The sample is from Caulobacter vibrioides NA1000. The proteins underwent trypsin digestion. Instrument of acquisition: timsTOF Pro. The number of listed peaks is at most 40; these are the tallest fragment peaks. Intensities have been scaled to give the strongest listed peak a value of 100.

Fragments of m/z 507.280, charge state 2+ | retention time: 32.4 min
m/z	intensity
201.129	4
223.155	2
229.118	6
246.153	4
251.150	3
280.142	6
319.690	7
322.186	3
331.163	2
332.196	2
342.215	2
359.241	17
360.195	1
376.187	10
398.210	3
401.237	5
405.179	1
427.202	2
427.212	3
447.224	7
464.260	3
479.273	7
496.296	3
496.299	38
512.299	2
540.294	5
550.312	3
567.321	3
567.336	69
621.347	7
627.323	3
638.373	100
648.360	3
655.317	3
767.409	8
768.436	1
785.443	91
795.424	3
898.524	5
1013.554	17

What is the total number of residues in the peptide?
The peptide has 9 residues.

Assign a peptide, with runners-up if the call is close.
DLFAAHLAR
Probability: 0.99

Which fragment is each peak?
- int(HL-CO), 223.155
- b2, 229.118
- y2, 246.153
- int(HL), 251.150
- int(AAH), 280.142
- y6++, 319.690
- int(AHL), 322.186
- int(LFA), 332.196
- y3-NH3, 342.215
- y3, 359.241
- b3, 376.187
- int(FAAH), 427.212
- b4, 447.224
- y4-NH3, 479.273
- y4, 496.299
- y5-NH3, 550.312
- y5, 567.336
- y6-NH3, 621.347
- a6, 627.323
- y6, 638.373
- b6, 655.317
- y7, 785.443
- y8, 898.524
- prec, 1013.554

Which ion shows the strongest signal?
m/z 638.373 = y6; the last 6 residues (AAHLAR), charge 1+.

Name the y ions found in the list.
y2, y3, y4, y5, y6, y7 and y8.

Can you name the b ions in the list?
b2, b3, b4 and b6.

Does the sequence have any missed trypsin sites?
Count: 0.